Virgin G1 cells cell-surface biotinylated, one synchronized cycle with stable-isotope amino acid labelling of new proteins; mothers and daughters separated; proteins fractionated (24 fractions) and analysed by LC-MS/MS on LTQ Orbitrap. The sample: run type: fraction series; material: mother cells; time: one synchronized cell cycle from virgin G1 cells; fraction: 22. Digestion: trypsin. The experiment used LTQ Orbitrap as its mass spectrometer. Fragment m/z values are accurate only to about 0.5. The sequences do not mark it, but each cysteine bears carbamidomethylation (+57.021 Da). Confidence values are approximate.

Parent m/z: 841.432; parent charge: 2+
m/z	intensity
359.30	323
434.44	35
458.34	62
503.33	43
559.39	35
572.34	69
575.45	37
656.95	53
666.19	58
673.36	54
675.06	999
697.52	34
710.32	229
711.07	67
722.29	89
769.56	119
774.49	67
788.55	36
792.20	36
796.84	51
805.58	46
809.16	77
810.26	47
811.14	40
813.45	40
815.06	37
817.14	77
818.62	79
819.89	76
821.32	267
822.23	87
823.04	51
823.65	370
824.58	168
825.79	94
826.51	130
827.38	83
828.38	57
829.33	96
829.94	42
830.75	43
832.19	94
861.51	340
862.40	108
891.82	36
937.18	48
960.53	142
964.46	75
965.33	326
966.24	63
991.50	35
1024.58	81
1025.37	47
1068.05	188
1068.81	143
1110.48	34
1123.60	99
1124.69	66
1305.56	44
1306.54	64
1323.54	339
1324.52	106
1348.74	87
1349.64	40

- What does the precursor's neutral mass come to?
  1680.849 Da. Working: subtract the proton mass 1.00728 from the m/z, then multiply by 2.

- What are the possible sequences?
  - VYAPQYVSTTNVPSR (99%)

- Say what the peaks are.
  359.30 → y3
458.34 → y4
559.39 → b5
572.34 → y5
673.36 → y6
675.06 → y12^2
710.32 → y13^2
722.29 → b6
774.49 → y7
821.32 → b7
822.23 → b7 13C
861.51 → y8
862.40 → y8 13C
960.53 → y9
991.50 → b9-H2O
1110.48 → b10
1123.60 → y10
1124.69 → y10 13C
1305.56 → b12-H2O
1306.54 → b12-NH3
1323.54 → b12
1324.52 → b12 13C
1348.74 → y12
1349.64 → y12 13C